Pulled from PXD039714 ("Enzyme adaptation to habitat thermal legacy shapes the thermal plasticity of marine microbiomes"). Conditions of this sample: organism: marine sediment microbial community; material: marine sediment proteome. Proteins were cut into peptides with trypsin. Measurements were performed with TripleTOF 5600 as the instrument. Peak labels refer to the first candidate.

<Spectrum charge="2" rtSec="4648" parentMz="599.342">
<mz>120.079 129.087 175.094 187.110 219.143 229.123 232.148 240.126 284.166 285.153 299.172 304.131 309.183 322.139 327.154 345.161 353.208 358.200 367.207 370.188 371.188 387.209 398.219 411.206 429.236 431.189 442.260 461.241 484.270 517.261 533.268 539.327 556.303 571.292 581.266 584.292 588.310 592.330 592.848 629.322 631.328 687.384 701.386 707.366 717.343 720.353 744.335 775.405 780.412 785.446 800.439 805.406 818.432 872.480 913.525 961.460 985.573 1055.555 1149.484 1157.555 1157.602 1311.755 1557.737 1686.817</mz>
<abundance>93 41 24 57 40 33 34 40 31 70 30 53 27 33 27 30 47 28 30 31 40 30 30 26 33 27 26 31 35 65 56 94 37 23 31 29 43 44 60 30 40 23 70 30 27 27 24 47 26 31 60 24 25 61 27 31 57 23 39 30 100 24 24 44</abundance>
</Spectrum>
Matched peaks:
- 517.261: y(5)
- 588.310: y(6)
- 701.386: y(7)
- 800.439: y(8)
- 913.525: y(9)
- 285.153: b(3)
- 484.270: y(10)-NH3++
Peptide call: VNALVIAPADSK
Probability correct: 0.45
Other candidates: VNAIVIAPADSK, 0.45